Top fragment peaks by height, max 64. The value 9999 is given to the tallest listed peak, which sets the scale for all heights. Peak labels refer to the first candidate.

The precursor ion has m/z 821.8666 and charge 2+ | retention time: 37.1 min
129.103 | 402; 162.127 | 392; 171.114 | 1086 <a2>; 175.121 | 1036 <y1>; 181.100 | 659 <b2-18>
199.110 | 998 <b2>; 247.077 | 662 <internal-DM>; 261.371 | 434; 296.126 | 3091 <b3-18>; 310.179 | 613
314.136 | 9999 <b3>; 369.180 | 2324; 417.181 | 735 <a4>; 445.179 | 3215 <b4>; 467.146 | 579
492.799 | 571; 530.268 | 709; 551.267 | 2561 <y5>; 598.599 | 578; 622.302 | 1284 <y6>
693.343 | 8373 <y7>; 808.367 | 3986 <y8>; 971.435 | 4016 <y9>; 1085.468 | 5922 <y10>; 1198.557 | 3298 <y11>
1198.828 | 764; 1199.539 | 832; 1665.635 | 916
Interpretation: PTDMLNYDAASGTMR
Posterior probability: 99%
Modified residues: none
Formula: C67H107N19O25S2
Matched intensity: 85%
Bonds covered: 10 of 14
Organism: Homo sapiens
Measured neutral mass: 1641.719 Da
Order taken from the database: P1-T2, S11-M14

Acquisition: Organism(s): Homo sapiens. Fragmentation technique: HCD.